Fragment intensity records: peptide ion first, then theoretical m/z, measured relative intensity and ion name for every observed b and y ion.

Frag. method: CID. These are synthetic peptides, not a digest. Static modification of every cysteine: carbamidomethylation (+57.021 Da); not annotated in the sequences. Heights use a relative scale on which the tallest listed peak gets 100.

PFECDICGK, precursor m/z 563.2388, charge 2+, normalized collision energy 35
204.134,7 = y2
245.128,27 = b2
296.642,3 = y5++
364.165,19 = y3
374.171,17 = b3
441.178,9 = y7++
477.249,49 = y4
514.712,21 = y8++
534.202,32 = b4
592.276,16 = y5
649.229,32 = b5
752.307,52 = y6
762.313,11 = b6
881.349,100 = y7
922.343,9 = b7
979.365,11 = b8
1028.418,35 = y8

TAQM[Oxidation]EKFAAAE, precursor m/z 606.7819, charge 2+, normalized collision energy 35
219.098,29 = y2
290.135,15 = y3
301.151,3 = b3
361.172,10 = y4
426.700,2 = b7++
448.186,15 = b4
456.710,2 = y8++
462.218,10 = b8++
497.737,55 = b9++
508.240,10 = y5
520.740,95 = y9++
533.255,100 = b10++
556.258,8 = y10++
577.229,22 = b5
636.335,15 = y6
705.324,14 = b6
765.378,17 = y7
852.392,13 = b7
912.413,25 = y8
923.429,48 = b8
994.466,100 = b9
1040.472,4 = y9
1065.503,38 = b10

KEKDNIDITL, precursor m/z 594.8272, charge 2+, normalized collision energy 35
233.150,53 = y2
258.145,2 = b2
346.234,7 = y3
364.701,11 = b6++
386.240,5 = b3
422.214,13 = b7++
461.261,8 = y4
466.258,1 = y8++
478.756,44 = b8++
501.267,13 = b4
529.280,100 = b9++
574.345,5 = y5
615.310,4 = b5
688.388,6 = y6
728.394,29 = b6
803.415,1 = y7
843.421,43 = b7
931.509,7 = y8
956.505,97 = b8
1057.552,7 = b9
1060.552,15 = y9

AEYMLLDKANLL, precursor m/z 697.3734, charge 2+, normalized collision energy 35
245.186,7 = y2
337.198,2 = y6++
359.229,2 = y3
364.150,10 = b3
430.266,2 = y4
450.282,2 = y8++
482.744,3 = b8++
495.191,9 = b4
515.802,2 = y9++
518.263,3 = b9++
558.361,14 = y5
575.284,65 = b10++
597.334,21 = y10++
608.275,25 = b5
631.826,100 = b11++
661.855,7 = y11++
673.388,27 = y6
721.359,22 = b6
786.472,27 = y7
836.386,13 = b7
899.556,16 = y8
964.481,7 = b8
1030.597,6 = y9
1035.518,14 = b9
1149.561,43 = b10
1193.660,4 = y10
1262.645,4 = b11

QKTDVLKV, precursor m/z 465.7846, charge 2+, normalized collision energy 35
246.181,75 = y2
359.265,50 = y3
407.245,100 = b7++
674.408,100 = y6
685.388,50 = b6

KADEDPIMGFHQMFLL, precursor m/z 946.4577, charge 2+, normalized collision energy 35
315.166,2 = b3
444.209,2 = b4
523.295,2 = y4
559.236,24 = b5
621.285,2 = b11++
651.353,2 = y5
667.343,1 = y11++
685.314,11 = b12++
724.857,1 = y12++
750.834,21 = b13++
769.373,9 = b7
788.412,9 = y6
789.378,2 = y13++
824.368,52 = b14++
880.910,100 = b15++
882.410,9 = y15++
900.413,13 = b8
957.435,2 = b9
992.502,11 = y8
1104.503,10 = b10
1123.543,8 = y9
1241.562,11 = b11
1333.680,33 = y11
1369.620,4 = b12
1448.707,4 = y12
1500.661,2 = b13
1577.749,2 = y13
1692.776,1 = y14

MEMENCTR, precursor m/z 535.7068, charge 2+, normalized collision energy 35
175.119,2 = y1
261.090,42 = b2
276.167,7 = y2
392.131,8 = b3
405.665,15 = y6++
436.197,8 = y3
470.187,7 = y7++
521.173,12 = b4
550.240,23 = y4
635.216,2 = b5
679.283,30 = y5
795.247,2 = b6
810.323,100 = y6
896.295,2 = b7
939.366,11 = y7

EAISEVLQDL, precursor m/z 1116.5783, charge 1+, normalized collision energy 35
314.171,1 = b3
375.187,6 = y3
401.203,3 = b4
488.271,10 = y4
530.246,6 = b5
587.340,11 = y5
629.314,75 = b6
716.383,8 = y6
742.398,64 = b7
803.415,17 = y7
870.457,71 = b8
916.499,9 = y8
985.484,100 = b9
987.536,2 = y9

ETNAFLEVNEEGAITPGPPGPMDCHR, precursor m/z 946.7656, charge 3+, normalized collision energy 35
416.178,3 = b4
472.209,3 = y3
485.205,2 = y8++
533.732,13 = y9++
562.242,5 = y10++
563.246,4 = b5
587.235,3 = y4
610.769,30 = y11++
661.292,45 = y12++
676.330,4 = b6
718.276,5 = y5
753.353,5 = y14++
781.864,5 = y15++
805.373,4 = b7
815.329,1 = y6
846.385,7 = y16++
872.350,2 = y7
904.441,4 = b8
910.906,4 = y17++
967.928,32 = y18++
969.403,9 = y8
1017.462,39 = y19++
1018.484,8 = b9
1081.983,72 = y20++
1138.525,100 = y21++
1147.527,1 = b10
1212.060,72 = y22++
1220.530,5 = y11
1247.578,13 = y23++
1276.569,2 = b11
1304.600,11 = y24++
1321.578,1 = y12
1404.628,1 = b13
1517.712,5 = b14
1618.760,6 = b15

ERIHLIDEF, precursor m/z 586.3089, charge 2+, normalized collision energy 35
268.651,2 = b4++
286.151,4 = b2
295.129,2 = y2
325.193,3 = b5++
381.735,3 = b6++
399.235,8 = b3
410.156,10 = y3
439.248,39 = b7++
443.737,1 = y7++
503.769,100 = b8++
521.788,6 = y8++
523.240,9 = y4
536.294,15 = b4
636.324,8 = y5
649.378,24 = b5
762.462,39 = b6
773.383,6 = y6
877.489,22 = b7
886.467,2 = y7
1006.532,3 = b8

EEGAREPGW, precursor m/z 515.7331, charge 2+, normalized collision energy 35
205.097,21 = y1
259.092,4 = b2
262.119,11 = y2
359.171,100 = y3
387.151,24 = b4
488.214,21 = y4
543.252,1 = b5
644.315,29 = y5
672.295,9 = b6
715.352,2 = y6
772.374,20 = y7
826.369,3 = b8

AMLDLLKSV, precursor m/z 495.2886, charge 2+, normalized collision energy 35
203.085,38 = b2
205.118,62 = y2
316.169,18 = b3
333.213,50 = y3
393.233,5 = b7++
394.250,23 = y7++
431.196,16 = b4
436.749,46 = b8++
446.297,45 = y4
459.770,9 = y8++
544.280,25 = b5
559.381,18 = y5
657.364,82 = b6
674.408,57 = y6
785.459,77 = b7
787.492,100 = y7
872.491,46 = b8

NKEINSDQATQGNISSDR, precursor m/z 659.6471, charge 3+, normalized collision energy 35
243.145,4 = b2
290.146,2 = y2
372.188,3 = b3
377.178,16 = y3
401.190,3 = b7++
438.712,6 = y8++
464.210,74 = y4
465.220,17 = b8++
485.272,18 = b4
489.236,22 = y9++
500.738,14 = b9++
524.755,5 = y10++
551.262,18 = b10++
577.294,19 = y5
588.784,6 = y11++
599.315,8 = b5
615.291,36 = b11++
643.802,14 = b12++
646.297,3 = y12++
686.347,3 = b6
689.813,4 = y13++
691.337,19 = y6
700.824,17 = b13++
746.835,16 = y14++
748.358,100 = y7
757.366,74 = b14++
801.374,22 = b7
803.377,3 = y15++
844.398,3 = b16++
867.898,5 = y16++
876.417,24 = y8
901.911,4 = b17++
929.432,9 = b8
977.465,15 = y9
1000.469,15 = b9
1048.502,5 = y10
1101.517,6 = b10
1229.576,1 = b11

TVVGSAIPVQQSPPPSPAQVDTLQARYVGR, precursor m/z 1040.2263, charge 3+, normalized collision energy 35
515.282,2 = b6
532.304,1 = y9++
628.366,3 = b7
787.426,4 = y14++
830.942,10 = y15++
879.468,2 = y16++
927.995,2 = y17++
962.553,3 = y8
976.521,34 = y18++
1020.037,8 = y19++
1063.601,3 = y9
1080.605,2 = b11
1084.066,1 = y20++
1148.096,3 = y21++
1167.637,5 = b12
1197.630,2 = y22++
1246.156,100 = y23++
1264.690,1 = b13
1277.696,1 = y11
1302.698,11 = y24++
1338.217,2 = y25++
1381.733,2 = y26++
1394.735,1 = b27++
1410.244,7 = y27++
1444.269,1 = b28++
1459.778,4 = y28++